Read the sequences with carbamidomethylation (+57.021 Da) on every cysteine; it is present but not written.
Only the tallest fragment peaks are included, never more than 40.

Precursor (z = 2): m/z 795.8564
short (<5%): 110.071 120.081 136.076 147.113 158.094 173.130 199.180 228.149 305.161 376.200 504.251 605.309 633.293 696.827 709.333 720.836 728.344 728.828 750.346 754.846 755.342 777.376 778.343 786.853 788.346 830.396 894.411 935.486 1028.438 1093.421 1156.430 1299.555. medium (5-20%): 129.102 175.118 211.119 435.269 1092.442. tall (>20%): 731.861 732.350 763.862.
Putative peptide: ARFEEM[+15.9949]NM[+15.9949]DLFR (fairly confident)
Mods: oxidation on M6 and oxidation on M8 | Theoretical neutral mass: 1589.6966 Da | Precursor error: +1.0 ppm | Intensity explained: 20% | Cleavages seen: 5 of 11 | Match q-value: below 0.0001 | Neutral mass: 1589.698 Da | Order taken from the database: A1-R2, F3-E4, M6-D9, L10-F11
Ions assigned:
ion	m/z
imm F	120.08
y1-NH3	158.09
y1	175.12
b2-NH3	211.12
b2	228.15
y2-NH3	305.16
y3	435.27
b4	504.25
b5	633.29
p-H2O²⁺	786.85
y7-CH4SO	894.41
b9	1156.43
y10-CH4SO	1299.56

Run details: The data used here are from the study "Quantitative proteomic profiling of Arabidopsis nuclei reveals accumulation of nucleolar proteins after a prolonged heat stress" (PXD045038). Biological source: Arabidopsis thaliana. Sample conditions: strain: Col-0; material: seedling nuclei; time: 15-day-old seedlings; medium: MS medium with 1% sucrose; extract: nuclear protein extract. Protein digestion was performed with trypsin. Data acquired on Q Exactive Plus.